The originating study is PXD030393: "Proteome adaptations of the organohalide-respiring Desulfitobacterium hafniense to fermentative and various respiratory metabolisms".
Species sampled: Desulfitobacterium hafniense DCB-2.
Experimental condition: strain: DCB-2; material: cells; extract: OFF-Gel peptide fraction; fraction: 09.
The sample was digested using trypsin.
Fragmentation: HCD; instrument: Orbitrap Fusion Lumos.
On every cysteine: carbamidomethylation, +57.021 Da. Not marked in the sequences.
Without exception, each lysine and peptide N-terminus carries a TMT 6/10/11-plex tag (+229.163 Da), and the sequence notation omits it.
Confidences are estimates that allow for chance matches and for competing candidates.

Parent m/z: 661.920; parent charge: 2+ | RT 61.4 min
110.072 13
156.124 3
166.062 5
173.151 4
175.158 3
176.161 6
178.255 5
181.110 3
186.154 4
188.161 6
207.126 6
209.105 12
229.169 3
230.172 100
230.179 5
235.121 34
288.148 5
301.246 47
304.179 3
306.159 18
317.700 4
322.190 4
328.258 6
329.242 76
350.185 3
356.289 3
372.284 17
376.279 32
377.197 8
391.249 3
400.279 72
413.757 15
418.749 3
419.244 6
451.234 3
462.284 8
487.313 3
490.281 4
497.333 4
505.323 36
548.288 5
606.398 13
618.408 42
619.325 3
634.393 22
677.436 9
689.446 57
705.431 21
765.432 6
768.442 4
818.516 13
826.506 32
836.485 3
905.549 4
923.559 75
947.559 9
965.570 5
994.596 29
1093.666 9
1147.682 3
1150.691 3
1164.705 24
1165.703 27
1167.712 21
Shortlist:
1) VAPHAIEK - 0.99
Formula: C55[13C]8H105N13[15N]2O15
Intensity explained: 83%
Species: Desulfitobacterium hafniense
Neutral mass: 1321.825 Da
Residues whose order the peaks leave open: none
Annotated peaks:
376.279: y1
505.323: y2
618.408: y3
689.446: y4
826.506: y5
413.757: y5^2
923.559: y6
462.284: y6^2
994.596: y7
329.242: b1
400.279: b2
497.333: b3
634.393: b4
317.700: b4^2
705.431: b5
818.516: b6
947.559: b7
487.313: y2-H2O
905.549: y6-H2O
301.246: a1
372.284: a2
606.398: a4
677.436: a5
181.110: int. HA-CO
207.126: int. PH-CO
209.105: int. HA
235.121: int. PH
306.159: int. APH
322.190: int. HAI
377.197: int. APHA
419.244: int. PHAI
451.234: int. HAIE
548.288: int. PHAIE
110.072: imm(H)
230.172: cleaved tag